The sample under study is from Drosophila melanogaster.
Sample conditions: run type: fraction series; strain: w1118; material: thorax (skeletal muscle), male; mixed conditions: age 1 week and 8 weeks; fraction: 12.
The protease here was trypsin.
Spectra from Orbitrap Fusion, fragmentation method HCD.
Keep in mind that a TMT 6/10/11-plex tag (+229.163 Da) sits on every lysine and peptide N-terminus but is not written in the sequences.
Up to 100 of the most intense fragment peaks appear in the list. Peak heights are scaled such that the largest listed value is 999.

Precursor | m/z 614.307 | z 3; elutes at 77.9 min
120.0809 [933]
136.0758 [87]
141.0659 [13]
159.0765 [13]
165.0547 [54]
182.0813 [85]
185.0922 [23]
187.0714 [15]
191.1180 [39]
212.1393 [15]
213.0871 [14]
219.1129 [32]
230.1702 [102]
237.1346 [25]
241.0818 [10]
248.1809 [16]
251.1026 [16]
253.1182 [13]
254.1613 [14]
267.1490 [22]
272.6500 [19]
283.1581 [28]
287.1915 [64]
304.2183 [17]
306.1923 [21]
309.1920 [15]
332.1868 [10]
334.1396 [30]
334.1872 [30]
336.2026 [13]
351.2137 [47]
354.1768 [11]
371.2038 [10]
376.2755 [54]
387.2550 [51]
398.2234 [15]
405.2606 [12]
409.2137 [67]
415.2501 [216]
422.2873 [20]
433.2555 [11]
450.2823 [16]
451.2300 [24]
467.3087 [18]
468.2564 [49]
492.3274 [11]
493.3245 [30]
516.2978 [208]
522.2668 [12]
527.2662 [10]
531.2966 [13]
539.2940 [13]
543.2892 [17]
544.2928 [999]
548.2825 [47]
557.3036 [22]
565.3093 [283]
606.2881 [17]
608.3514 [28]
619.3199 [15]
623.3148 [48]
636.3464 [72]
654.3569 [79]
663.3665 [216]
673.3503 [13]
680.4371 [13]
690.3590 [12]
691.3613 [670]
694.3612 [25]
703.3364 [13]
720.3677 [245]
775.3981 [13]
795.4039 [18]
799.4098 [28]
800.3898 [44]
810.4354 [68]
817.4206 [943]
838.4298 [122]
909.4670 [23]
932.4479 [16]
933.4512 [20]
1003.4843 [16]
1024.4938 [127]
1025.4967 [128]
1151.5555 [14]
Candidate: GQEFFADPPRVDAY (99%)
Elemental formula: C82[13C]4H122N19[15N]O25
Cleavages seen: 11 of 13
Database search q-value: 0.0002
From protein: GH23780p (ND-15, Q7K1C0)
Location: 88-101
Taxon: Drosophila melanogaster
Measured neutral mass: 1839.899 Da
Peak labels: 120.0809: Imm-F | 136.0758: Imm-Y | 159.0765: internal AD-CO | 182.0813: y1 | 185.0922: internal DP-CO | 187.0714: internal AD | 191.1180: internal FA-CO | 213.0871: internal DP | 219.1129: internal FA | 230.1702: tag ion | 253.1182: y2 | 254.1613: internal PR | 287.1915: b1 | 334.1396: internal FAD | 351.2137: internal PPR | 371.2038: internal RVD | 387.2550: a2 | 398.2234: b2-NH3 | 409.2137: y7++ | 415.2501: b2 | 450.2823: internal PPRV | 468.2564: internal PRVD | 516.2978: a3 | 527.2662: b3-NH3 | 539.2940: internal PRVDA | 544.2928: b3 | 565.3093: internal PPRVD | 606.2881: y5-NH3 | 623.3148: y5 | 636.3464: internal PPRVDA | 663.3665: a4 | 673.3503: b4-H2O | 691.3613: b4 | 703.3364: y6-NH3 | 720.3677: y6 | 799.4098: y7-H2O | 800.3898: y7-NH3 | 810.4354: a5 | 817.4206: y7 | 838.4298: b5 | 909.4670: b6 | 932.4479: y8 | 1003.4843: y9 | 1024.4938: b7 | 1025.4967: b7 isotope